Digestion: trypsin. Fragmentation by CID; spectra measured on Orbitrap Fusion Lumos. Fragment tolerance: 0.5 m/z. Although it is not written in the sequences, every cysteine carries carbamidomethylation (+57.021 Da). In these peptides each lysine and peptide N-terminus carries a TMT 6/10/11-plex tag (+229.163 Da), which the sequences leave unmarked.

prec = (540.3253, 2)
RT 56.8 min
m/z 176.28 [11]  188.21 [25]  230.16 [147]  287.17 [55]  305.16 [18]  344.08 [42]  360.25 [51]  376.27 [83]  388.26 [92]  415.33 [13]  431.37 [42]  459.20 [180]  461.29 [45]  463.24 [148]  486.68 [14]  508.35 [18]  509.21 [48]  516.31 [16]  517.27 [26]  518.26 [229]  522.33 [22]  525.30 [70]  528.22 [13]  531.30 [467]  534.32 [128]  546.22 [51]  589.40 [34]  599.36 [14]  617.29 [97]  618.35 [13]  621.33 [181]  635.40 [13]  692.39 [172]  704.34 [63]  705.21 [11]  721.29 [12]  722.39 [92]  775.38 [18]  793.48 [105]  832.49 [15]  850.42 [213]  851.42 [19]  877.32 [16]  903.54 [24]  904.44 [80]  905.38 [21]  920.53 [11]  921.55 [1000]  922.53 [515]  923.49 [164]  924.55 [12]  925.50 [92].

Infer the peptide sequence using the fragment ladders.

With m/z 540.3253 and charge 2+, the precursor has a neutral mass of 1078.636 Da.

y series, C-terminal residue first, counted from water plus a proton (19.018):
y1 376.27: +357.25 = K(+229.16)
y2 463.24: +86.97 = S
y3 534.32: +71.08 = A
y4 621.33: +87.01 = S
y5 692.39: +71.06 = A
y6 793.48: +101.09 = T
Beyond the last y ion, up to the whole peptide (MH+): 286.16 = G with the terminal +229.16

b ladder, starting at 1.007 for a proton, read from the N-terminus:
b1 287.17: +286.16 = G with the terminal +229.16
b2 388.26: +101.09 = T
b3 459.20: +70.94 = A
b4 546.22: +87.02 = S
b5 617.29: +71.07 = A
b6 704.34: +87.05 = S
Interval from the last b ion to the full peptide (MH+ less H2O): 357.29 = K(+229.16)

GTASASK matches; calculated mass 1078.639 Da.

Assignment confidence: high, 99%
Fragment annotation:
287.17: b(1)
360.25: a(2)
376.27: y(1)
388.26: b(2)
431.37: a(3)
459.20: b(3)
463.24: y(2)
517.27: y(3)-NH3
518.26: a(4)
531.30: parent-H2O^2+
534.32: y(3)
546.22: b(4)
589.40: a(5)
617.29: b(5)
618.35: b(5) isotope
621.33: y(4)
692.39: y(5)
704.34: b(6)
705.21: b(6) isotope
793.48: y(6)